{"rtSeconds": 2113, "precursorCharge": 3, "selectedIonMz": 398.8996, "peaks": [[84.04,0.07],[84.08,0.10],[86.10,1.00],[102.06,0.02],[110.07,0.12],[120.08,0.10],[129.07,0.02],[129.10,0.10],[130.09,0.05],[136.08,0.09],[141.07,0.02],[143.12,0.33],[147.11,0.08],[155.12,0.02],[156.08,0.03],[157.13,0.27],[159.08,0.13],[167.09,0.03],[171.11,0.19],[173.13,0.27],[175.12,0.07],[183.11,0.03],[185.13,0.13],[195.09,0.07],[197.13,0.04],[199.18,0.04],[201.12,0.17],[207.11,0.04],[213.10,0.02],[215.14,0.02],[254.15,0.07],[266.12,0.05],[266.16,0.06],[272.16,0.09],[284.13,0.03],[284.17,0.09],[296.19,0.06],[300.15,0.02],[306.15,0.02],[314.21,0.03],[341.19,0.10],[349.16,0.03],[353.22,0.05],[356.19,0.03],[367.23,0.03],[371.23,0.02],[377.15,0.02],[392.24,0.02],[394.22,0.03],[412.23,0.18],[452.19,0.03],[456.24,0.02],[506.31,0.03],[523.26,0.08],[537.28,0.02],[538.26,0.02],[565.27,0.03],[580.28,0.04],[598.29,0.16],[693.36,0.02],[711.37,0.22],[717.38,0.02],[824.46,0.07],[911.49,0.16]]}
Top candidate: VALSLLE[Carbamidomethyl]AGHK
Match confidence: 90%
Molecular formula: C53H91N15O16 | Monoisotopic mass: 1193.6768 Da | Mass error: +0.1 ppm | Cleavages seen: 9 of 10 | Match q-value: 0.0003 | Protein match: NAD(P)-binding domain-containing protein (PTTT1_LOCUS31397, A0A8J9SAC1) | Species: Phaeodactylum tricornutum | Measured neutral mass: 1193.677 Da | Order not shown by the fragments: V1-A2
Interpreted peaks: 147.11 [y1 +K] | 284.17 [y2 +H] | 341.19 [y3 +G] | 412.23 [y4 +A] | 598.29 [y5 +E[Carbamidomethyl]] | 711.37 [y6 +L] | 356.19 [y6(2+)] | 824.46 [y7 +L] | 911.49 [y8 +S] | 171.11 [b2 +VA] | 371.23 [b4 +LS] | 129.10 [y1-H2O] | 130.09 [y1-NH3] | 266.16 [y2-H2O] | 394.22 [y4-H2O] | 580.28 [y5-H2O] | 693.36 [y6-H2O] | 353.22 [b4-H2O] | 143.12 [a2] | 129.07 [int AG] | 157.13 [int AL-CO] | 167.09 [int GH-CO] | 173.13 [int LS-CO] | 183.11 [int LS-H2O] | 185.13 [int AL] | 195.09 [int GH] | 201.12 [int LS] | 254.15 [int ALS-H2O] | 266.12 [int AGH] | 272.16 [int ALS] | 296.19 [int LSL-H2O] | 300.15 [int LE[Carbamidomethyl]] | 314.21 [int LSL] | 452.19 [int E[Carbamidomethyl]AGH] | 84.08 [immonium K-NH3] | 86.10 [immonium L/I] | 110.07 [immonium H]

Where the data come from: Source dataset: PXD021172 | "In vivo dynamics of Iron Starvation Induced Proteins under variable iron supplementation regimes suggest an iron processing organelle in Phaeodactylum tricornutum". Sample: Phaeodactylum tricornutum. Sample conditions: material: cells. Proteolysis: trypsin. Which instrument? Q Exactive Plus.